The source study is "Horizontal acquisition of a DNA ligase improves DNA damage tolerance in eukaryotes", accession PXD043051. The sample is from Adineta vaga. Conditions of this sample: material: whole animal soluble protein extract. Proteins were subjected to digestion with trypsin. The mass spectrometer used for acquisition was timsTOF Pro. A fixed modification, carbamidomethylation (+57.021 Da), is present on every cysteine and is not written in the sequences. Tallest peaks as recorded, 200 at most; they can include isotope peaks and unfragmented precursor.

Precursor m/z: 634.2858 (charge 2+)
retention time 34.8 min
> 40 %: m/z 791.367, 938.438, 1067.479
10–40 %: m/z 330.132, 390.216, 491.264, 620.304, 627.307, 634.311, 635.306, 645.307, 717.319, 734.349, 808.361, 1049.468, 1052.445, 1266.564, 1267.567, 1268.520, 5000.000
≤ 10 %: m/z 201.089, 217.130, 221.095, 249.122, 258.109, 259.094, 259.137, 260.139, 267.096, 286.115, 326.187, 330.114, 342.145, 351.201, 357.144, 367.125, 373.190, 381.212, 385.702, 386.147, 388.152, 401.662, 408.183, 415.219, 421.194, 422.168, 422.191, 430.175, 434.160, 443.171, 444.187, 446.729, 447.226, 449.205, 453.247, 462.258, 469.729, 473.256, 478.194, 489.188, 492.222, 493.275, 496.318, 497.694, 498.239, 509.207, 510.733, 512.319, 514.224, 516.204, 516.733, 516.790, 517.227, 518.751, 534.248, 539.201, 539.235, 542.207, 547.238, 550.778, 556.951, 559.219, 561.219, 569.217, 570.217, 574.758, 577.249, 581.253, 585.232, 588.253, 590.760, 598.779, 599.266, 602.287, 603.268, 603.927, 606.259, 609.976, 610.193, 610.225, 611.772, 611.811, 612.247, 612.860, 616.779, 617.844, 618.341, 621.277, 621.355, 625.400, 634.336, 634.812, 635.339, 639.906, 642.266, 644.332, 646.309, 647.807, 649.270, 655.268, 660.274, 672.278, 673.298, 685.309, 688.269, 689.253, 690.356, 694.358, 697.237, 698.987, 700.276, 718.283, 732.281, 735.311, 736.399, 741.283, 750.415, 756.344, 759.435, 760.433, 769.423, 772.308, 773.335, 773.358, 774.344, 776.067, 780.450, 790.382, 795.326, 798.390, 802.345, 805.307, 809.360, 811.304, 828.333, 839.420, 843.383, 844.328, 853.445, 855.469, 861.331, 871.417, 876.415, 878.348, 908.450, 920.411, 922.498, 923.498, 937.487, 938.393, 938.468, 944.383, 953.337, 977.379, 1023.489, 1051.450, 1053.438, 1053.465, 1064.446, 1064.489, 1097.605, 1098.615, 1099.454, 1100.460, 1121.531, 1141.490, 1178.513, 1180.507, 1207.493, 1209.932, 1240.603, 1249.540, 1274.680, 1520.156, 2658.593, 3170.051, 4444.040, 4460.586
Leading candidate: AEEFGNETWGK (0.99)
Calculated monoisotopic mass: 1266.5517 Da; Matched intensity: 39%; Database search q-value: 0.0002; Observed mass: 1266.557 Da; Residues whose order the peaks leave open: G10-K11
Marked peaks: 201.089 (b2) | 259.094 (int EE) | 330.132 (b3) | 373.190 (y3-17) | 390.216 (y3) | 469.729 (y8^2) | 473.256 (y4-18) | 491.264 (y4) | 516.204 (b5-18) | 534.248 (y9^2) | 598.779 (y10^2) | 602.287 (y5-18) | 603.268 (y5-17) | 620.304 (y5) | 717.319 (y6-17) | 734.349 (y6) | 773.358 (y7-18) | 791.367 (y7) | 861.331 (b8-17) | 878.348 (b8) | 920.411 (y8-18) | 938.438 (y8) | 1049.468 (y9-18) | 1064.446 (b9) | 1067.479 (y9) | 1178.513 (y10-18) | 1267.567 (precursor)